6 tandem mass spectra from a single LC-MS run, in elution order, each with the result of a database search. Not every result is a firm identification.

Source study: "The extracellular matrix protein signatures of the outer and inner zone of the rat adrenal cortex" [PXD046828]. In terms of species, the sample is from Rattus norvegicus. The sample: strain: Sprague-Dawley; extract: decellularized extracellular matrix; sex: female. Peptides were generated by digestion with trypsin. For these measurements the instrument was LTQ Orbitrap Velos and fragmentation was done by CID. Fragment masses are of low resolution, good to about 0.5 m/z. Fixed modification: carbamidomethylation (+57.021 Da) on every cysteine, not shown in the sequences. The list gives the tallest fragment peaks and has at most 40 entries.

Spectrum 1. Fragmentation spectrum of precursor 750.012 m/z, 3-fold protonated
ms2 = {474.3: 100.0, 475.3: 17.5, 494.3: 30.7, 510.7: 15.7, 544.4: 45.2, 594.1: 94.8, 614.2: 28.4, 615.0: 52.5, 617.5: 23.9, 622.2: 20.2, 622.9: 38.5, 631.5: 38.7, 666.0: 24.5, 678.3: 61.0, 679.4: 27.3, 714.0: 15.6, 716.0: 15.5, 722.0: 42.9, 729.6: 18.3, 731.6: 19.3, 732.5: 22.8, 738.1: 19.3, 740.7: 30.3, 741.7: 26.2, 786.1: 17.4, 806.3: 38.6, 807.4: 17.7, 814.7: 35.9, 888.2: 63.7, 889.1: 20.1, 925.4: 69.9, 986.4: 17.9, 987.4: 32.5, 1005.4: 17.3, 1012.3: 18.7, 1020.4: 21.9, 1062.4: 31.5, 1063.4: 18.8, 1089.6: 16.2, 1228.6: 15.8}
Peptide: GPAGPP[Oxidation]GPP[Oxidation]GTSGPP[Oxidation]GLQGM[Oxidation]P[Oxidation]GER - 0.30
Fragment ions:
mz,ion
474.3,y4
678.3,y6
806.3,y7
1089.6,y10
622.2,y12++
666.0,y13++
1012.3,y21++
1005.4,b12
1062.4,b13
722.0,b17++
786.1,b18++
814.7,b19++
888.2,b20++
494.3,b12-H2O++
475.3,y4 isotope
679.4,y6 isotope
807.4,y7 isotope
1063.4,b13 isotope

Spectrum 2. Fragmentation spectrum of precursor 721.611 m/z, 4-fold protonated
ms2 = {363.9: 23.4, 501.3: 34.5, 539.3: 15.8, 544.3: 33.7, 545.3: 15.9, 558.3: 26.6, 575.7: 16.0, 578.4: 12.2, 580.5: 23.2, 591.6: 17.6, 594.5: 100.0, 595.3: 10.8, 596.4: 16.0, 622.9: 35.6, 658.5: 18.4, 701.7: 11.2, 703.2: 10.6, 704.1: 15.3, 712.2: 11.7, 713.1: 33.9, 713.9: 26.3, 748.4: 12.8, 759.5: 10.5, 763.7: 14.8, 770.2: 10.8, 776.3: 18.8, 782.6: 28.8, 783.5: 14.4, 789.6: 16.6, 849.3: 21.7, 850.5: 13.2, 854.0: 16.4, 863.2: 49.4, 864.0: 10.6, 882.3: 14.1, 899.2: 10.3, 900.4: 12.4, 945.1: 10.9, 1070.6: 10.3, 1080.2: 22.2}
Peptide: GLTGPIGPP[Oxidation]GPAGAP[Oxidation]GDKGETGPSGPAGPTGAR - 0.20 or GLTGPIGPPGP[Oxidation]AGAP[Oxidation]GDKGETGPSGPAGPTGAR - 0.15
The site of the modification is ambiguous.
Fragment ions, taking the likeliest candidate:
mz,ion
501.3,y5
558.3,y6
363.9,y8++
863.2,y19++
763.7,y26+++
782.6,y27+++
539.3,b6
596.4,b7
854.0,y19-H2O++
578.4,b7-H2O
1070.6,b13-H2O or b25-H2O++

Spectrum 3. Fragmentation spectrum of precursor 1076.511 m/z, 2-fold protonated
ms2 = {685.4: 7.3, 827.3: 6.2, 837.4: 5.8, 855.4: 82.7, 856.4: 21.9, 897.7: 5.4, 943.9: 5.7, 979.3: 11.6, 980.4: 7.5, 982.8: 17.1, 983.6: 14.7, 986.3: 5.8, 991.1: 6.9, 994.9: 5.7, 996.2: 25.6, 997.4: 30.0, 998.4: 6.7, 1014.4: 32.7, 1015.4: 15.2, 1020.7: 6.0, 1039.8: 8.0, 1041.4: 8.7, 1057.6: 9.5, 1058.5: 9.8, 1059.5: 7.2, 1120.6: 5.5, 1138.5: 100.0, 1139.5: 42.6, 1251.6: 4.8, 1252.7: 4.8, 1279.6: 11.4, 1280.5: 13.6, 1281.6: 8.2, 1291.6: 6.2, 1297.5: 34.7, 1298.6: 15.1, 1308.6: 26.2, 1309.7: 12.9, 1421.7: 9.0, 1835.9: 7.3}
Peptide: GNSGENGDIGLP[Oxidation]GLP[Oxidation]GPP[Oxidation]GTP[Oxidation]GK - 0.35
Fragment ions:
mz,ion
685.4,y7
855.4,y9
1138.5,y12
1251.6,y13
1308.6,y14
1421.7,y15
991.1,y21++
1014.4,b11
1297.5,b14
1835.9,b20
837.4,y9-H2O
1120.6,y12-H2O
1291.6,y14-NH3
827.3,b9-NH3
997.4,b11-NH3
1279.6,b14-H2O
1280.5,b14-NH3
856.4,y9 isotope
998.4,b11-NH3 isotope
1015.4,b11 isotope
1139.5,y12 isotope
1281.6,b14-NH3 isotope
1298.6,b14 isotope
1309.7,y14 isotope

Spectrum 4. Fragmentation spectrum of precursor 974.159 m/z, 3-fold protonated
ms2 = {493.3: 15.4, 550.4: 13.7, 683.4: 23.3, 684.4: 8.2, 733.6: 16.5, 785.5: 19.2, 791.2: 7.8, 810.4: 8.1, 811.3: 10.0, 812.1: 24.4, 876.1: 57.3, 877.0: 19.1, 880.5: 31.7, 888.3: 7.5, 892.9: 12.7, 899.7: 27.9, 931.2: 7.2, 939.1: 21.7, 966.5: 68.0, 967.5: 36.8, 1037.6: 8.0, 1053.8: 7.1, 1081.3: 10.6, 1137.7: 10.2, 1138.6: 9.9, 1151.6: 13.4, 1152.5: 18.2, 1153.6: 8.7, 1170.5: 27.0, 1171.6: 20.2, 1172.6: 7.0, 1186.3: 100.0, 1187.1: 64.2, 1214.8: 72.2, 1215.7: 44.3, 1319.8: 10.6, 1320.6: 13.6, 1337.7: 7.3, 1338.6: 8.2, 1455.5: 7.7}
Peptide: GPAGPIGPP[Oxidation]GPAGQP[Oxidation]GDKGEGGAP[Oxidation]GLP[Oxidation]GIAGPR - 0.35
Fragment ions:
mz,ion
683.4,y7
966.5,y10
1037.6,y11
1151.6,y13
1337.7,y15
733.6,y16++
876.1,y19++
1081.3,y24++
1137.7,y25++
1186.3,y26++
1214.8,y27++
1319.8,y29++
880.5,y29+++
493.3,b6
550.4,b7
1170.5,b14
1455.5,b17
1320.6,y15-NH3
931.2,y20-H2O++
1152.5,b14-H2O
812.1,b19-H2O++
810.4,y27+++ or y18-H2O++
684.4,y7 isotope
967.5,y10 isotope
1171.6,b14 isotope

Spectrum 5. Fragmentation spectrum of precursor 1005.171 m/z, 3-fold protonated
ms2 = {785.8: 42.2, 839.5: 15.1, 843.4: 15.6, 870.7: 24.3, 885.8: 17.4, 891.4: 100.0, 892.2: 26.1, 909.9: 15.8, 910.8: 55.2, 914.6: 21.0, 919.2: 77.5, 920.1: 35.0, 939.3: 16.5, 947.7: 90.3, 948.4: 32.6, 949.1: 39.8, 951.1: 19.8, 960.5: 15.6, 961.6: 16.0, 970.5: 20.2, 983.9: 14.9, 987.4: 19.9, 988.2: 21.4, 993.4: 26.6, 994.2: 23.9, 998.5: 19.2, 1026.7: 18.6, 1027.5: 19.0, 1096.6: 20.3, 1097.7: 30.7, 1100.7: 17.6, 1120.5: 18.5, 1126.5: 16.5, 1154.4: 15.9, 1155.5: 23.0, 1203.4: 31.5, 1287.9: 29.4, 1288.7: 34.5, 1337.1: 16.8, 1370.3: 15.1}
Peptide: GLDGPP[Oxidation]GPDGLQGPP[Oxidation]GPP[Oxidation]GTTSVAHGFLITR - 0.30
Fragment ions:
mz,ion
843.4,y7
914.6,y8
1100.7,y10
785.8,y15++
870.7,y17++
919.2,y18++
947.7,y19++
1096.6,y22++
1287.9,y26++
891.4,y27+++
1120.5,b12
948.4,b21-H2O++ or y29+++
1154.4,y23++ or b25++

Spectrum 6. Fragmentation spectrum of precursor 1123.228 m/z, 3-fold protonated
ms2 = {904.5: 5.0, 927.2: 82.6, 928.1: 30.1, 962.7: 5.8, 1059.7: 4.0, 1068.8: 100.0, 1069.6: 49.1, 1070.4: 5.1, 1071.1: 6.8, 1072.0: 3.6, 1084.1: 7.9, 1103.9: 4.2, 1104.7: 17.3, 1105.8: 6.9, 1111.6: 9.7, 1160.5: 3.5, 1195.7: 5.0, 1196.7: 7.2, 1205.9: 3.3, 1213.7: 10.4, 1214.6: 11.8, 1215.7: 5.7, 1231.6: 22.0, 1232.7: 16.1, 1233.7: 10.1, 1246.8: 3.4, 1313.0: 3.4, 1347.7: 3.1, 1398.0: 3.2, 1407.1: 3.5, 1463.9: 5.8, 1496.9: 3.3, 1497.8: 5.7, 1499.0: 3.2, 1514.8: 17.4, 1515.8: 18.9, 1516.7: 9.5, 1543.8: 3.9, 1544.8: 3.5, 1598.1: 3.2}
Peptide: QSLILSTSQTTAPDAPPDPTVDQ[Deamidated]VDDTSIVVR - 0.55
Fragment ions:
mz,ion
904.5,y8
927.2,y17++
1068.8,y20++
1104.7,y21++
1313.0,y25++
1407.1,y27++
1463.9,y28++
1059.7,b10
1160.5,b11
1231.6,b12
1514.8,b15
1347.7,b26++
1213.7,b12-H2O
1214.6,b12-NH3
1497.8,b15-NH3
1215.7,b12-NH3 isotope
1499.0,b15-NH3 isotope
1515.8,b15 isotope